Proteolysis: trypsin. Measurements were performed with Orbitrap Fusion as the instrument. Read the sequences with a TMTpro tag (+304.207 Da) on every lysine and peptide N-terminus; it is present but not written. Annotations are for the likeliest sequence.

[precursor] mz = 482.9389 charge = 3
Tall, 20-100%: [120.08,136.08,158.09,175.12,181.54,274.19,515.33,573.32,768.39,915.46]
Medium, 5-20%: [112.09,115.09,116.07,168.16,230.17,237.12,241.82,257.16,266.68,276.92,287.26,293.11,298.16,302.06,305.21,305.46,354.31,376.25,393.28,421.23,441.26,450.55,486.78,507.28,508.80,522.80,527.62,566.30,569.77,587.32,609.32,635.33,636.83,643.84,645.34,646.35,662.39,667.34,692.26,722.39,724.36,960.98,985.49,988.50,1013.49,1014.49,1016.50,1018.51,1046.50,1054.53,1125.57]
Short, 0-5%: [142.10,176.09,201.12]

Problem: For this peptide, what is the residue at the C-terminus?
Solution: Arginine, symbol R.

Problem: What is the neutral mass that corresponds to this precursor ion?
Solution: The expression (m/z − 1.00728) × 3 evaluates to 1445.795 Da.

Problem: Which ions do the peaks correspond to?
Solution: y1 175.12, y2 274.19, y4 566.30, y5 667.34, y6 768.39, y7 915.46, b1 376.25, b2++ 266.68, b5++ 441.26, b6++ 522.80, b7++ 587.32, y1-NH3 158.09, y2-NH3 257.16, y8-NH3 1054.53, b2-NH3 515.33, b3-NH3 662.39, internal-YE 293.11, R-NH3 immonium 112.09, F immonium 120.08, Y immonium 136.08, intact tag 305.21

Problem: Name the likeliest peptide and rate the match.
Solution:
* ARFTTYEVR 0.99

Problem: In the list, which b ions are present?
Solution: b1, b2, b5, b6 and b7.

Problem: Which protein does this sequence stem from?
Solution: Sorting nexin-12 (Snx12, O70493), residues 45 to 53.

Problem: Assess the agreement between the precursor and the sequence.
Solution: Using the theoretical m/z of 482.9390, one obtains an error of -0.2 ppm.